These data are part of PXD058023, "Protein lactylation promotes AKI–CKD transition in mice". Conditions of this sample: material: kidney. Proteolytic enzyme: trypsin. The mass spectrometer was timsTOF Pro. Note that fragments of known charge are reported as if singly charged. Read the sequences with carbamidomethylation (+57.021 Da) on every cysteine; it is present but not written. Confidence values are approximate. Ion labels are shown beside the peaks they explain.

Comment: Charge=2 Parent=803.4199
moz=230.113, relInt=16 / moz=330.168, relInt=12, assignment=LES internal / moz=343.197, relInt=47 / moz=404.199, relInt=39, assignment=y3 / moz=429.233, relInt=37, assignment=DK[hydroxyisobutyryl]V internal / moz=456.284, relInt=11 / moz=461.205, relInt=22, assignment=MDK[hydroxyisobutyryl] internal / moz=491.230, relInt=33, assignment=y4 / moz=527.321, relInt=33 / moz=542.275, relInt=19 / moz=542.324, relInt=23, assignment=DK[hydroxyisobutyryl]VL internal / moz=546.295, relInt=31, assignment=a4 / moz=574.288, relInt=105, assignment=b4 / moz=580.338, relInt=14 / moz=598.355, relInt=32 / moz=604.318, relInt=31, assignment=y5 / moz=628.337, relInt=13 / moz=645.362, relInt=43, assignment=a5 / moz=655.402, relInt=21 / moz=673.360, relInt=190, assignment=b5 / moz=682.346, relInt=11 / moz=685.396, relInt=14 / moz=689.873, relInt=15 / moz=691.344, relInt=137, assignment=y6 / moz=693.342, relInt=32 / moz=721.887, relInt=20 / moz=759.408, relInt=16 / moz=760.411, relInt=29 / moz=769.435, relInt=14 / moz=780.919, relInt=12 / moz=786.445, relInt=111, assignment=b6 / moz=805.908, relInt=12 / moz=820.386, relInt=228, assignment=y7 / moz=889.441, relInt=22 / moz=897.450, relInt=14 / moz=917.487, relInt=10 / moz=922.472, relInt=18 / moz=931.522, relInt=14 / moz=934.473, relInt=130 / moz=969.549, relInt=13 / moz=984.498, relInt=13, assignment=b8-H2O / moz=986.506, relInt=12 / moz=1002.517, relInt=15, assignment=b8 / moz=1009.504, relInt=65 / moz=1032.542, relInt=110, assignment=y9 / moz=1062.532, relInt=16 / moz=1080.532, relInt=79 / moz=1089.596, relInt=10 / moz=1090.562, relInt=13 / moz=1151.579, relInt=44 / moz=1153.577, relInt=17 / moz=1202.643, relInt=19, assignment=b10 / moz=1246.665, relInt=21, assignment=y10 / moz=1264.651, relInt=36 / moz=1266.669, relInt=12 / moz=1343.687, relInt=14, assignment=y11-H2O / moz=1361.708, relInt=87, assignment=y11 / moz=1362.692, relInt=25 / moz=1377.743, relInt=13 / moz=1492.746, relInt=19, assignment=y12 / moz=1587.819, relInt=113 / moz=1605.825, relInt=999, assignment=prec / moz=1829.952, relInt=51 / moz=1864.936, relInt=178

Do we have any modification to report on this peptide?
The answer is yes: hydroxyisobutyrylation on K4.

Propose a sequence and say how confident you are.
* LMDK[hydroxyisobutyryl]VLESLSCPK: 0.90

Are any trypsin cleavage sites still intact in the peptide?
There are none.

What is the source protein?
GDH/6PGL endoplasmic bifunctional protein (H6pd, Q8CFX1), residues 73 to 85.

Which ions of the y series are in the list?
y3, y4, y5, y6, y7, y9, y10, y11 and y12.

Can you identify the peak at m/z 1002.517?
m/z 1002.517 is due to b8, that is, the first 8 residues (LMDKVLES), charge 1+.